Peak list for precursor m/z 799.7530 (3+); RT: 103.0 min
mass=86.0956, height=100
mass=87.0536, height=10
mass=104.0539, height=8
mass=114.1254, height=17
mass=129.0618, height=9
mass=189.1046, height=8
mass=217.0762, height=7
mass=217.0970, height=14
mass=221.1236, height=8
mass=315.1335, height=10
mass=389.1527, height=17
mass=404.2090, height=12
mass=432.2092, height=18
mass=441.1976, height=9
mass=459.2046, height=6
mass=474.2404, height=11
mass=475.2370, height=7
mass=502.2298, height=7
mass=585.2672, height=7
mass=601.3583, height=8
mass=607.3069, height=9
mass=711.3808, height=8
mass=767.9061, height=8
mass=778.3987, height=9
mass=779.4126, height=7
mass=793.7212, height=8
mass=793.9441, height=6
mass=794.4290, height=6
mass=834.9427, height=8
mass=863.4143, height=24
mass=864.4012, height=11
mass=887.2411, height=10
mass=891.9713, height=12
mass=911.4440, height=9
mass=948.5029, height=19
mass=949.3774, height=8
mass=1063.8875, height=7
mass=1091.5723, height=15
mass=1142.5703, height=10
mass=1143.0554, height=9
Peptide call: ICDGILNLLESHLIPSASSAESK 0.90
Formula: C103H173N27O36S | Mass error: +4.8 ppm | Intensity explained: 57% | Bonds covered: 9 of 22 | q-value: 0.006 | Source protein: 14-3-3 protein 4 (L484_008661, W9RXJ7) | Order taken from the database: D3-G4, L9-L13, P15-K23
Peak assignments: y9+ at 863.4143, y9++ at 432.2092, y15++ at 778.3987, y16++ at 834.9427, y17++ at 891.9713, y18++ at 948.5029, y22++ at 1142.5703, b2+ at 217.0970, b4+ at 389.1527, b5+ at 502.2298, b13++ at 711.3808, b14++ at 767.9061, a2+ at 189.1046, a5+ at 474.2404, imm(L/I) at 86.0956, imm(N) at 87.0536

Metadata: In terms of species, the sample is from Morus alba. Sample details: material: suspension culture cells; extract: total protein, phenol extraction, tryptic digest; treatment: control (unelicited); time: 72 h. Digestion protease: trypsin. MS/MS on 6550 iFunnel Q-TOF LC/MS, fragmentation by CID.